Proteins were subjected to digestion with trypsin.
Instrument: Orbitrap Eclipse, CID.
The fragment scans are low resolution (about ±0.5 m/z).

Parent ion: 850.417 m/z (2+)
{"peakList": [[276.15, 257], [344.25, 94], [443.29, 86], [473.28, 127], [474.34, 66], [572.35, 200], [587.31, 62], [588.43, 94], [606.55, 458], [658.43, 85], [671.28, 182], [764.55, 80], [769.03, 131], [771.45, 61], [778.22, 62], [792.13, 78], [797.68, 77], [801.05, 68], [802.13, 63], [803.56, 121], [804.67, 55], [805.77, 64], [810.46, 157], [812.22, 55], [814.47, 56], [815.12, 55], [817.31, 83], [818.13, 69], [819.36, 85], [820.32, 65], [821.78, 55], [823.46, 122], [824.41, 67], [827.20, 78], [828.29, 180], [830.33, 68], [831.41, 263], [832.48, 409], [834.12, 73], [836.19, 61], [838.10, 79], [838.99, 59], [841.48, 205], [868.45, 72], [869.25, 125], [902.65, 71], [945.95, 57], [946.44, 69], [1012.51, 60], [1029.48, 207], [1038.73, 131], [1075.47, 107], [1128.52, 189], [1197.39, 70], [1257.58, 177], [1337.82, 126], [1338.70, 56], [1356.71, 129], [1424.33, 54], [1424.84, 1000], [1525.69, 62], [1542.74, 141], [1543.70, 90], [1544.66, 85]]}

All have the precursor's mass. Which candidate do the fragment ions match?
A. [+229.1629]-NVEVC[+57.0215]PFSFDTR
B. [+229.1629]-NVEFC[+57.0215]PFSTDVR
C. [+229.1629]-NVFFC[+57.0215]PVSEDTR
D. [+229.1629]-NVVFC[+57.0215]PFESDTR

The answer is A.

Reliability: 99%
Peaks accounted for: 276.15 y2, 344.25 b1, 443.29 b2, 572.35 b3, 671.28 b4, 803.56 a5, 814.47 b5-NH3, 831.41 b5, 841.48 precursor-H2O(2+), 1012.51 y8-NH3, 1029.48 y8, 1075.47 b7, 1128.52 y9, 1257.58 y10, 1356.71 y11, 1424.84 b10, 1525.69 b11